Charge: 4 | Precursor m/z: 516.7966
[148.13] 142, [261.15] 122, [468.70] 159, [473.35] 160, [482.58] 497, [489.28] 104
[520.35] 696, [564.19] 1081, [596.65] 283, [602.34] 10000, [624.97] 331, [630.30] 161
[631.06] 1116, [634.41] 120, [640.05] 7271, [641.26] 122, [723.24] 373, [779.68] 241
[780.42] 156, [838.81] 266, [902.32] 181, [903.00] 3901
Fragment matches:
602.34 → b17³⁺ or y5-H2O
640.05 → b18³⁺
903.00 → b17²⁺
631.06 → b12²⁺
520.35 → b15³⁺
482.58 → b14³⁺
723.24 → b14²⁺
596.65 → b6
779.68 → b15²⁺
148.13 → y1
Best match: KVLIAAHGNSLRALIMDLE (90%)
PTMs: none; Formula: C91H158N26O26S; Precursor error: +0.6 ppm; Intensity explained: 89%; Cleavages seen: 6 of 18; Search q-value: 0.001; Protein: Phosphoglycerate mutase (gpm1, P36623); Protein's organism: Schizosaccharomyces pombe; Observed mass: 2063.157 Da; Order taken from the database: K1-A6, H7-R12, A13-L14, M16-D17

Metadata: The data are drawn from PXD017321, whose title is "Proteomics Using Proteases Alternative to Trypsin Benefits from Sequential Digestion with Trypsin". The sample was taken from Schizosaccharomyces pombe OY26. Experimental condition: strain: oy26; material: whole cell lysate; extract: in-gel digest with GluC. Peptides were produced with Glu-C as the protease. Fragment spectra were generated by CID and measured on LTQ Orbitrap Elite. MS2 resolution: low (0.5 m/z tolerance).